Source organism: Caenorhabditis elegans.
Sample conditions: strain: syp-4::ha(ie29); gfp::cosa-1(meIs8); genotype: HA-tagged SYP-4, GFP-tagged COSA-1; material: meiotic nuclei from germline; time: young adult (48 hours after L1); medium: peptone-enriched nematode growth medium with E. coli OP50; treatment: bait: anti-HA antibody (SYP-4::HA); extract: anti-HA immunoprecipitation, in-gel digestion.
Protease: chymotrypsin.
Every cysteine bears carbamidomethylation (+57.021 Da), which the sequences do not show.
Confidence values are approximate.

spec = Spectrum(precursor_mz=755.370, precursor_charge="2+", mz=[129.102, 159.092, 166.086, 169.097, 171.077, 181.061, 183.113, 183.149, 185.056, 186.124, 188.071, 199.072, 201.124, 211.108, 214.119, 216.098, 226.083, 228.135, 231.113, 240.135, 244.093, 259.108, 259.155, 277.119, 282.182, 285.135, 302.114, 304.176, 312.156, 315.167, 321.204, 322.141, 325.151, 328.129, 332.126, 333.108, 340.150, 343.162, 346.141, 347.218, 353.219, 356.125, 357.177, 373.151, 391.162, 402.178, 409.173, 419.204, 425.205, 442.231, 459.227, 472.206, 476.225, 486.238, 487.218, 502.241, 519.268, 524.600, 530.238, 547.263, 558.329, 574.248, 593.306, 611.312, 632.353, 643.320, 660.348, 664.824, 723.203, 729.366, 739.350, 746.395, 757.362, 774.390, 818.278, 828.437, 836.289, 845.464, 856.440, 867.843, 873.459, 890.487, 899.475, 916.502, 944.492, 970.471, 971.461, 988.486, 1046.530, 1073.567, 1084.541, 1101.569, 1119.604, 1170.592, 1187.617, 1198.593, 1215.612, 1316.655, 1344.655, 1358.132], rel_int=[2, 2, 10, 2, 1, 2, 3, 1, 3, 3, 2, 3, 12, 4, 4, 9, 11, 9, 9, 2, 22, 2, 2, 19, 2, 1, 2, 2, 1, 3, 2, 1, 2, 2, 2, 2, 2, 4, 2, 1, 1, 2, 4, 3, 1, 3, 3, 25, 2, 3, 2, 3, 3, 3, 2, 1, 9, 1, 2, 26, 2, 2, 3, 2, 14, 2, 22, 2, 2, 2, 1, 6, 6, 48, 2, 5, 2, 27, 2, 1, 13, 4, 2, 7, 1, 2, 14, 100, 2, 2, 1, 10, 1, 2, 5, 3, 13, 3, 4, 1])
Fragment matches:
166.086  y1
186.124  internal NV-CO
214.119  internal NV
216.098  internal NE-CO
226.083  internal NE-H2O
228.135  internal LN
244.093  internal NE
277.119  y2-H2O
304.176  b2
343.162  internal DLN
357.177  internal LNE
391.162  y3-H2O
402.178  b3-NH3
409.173  y3
419.204  b3
442.231  internal LNVD
472.206  internal DLNE
476.225  b4
486.238  b9-NH3^2+
519.268  a5
530.238  b5-NH3
547.263  b5
632.353  a6
643.320  b6-NH3
660.348  b6
746.395  a7
757.362  b7-NH3
774.390  b7
845.464  a8
856.440  b8-NH3
873.459  b8
970.471  b9-H2O
971.461  b9-NH3
988.486  b9
1084.541  b10-NH3
1101.569  b10
1187.617  a11
1198.593  b11-NH3
1215.612  b11
1316.655  a12
1344.655  b12
Call: RFDGALNVDLNEF (secure)
Modifications: none
Calculated mass: 1508.7260 Da
Intensity explained: 77%
Precursor neutral mass: 1508.725 Da
Residues the ladder does not order: R1-F2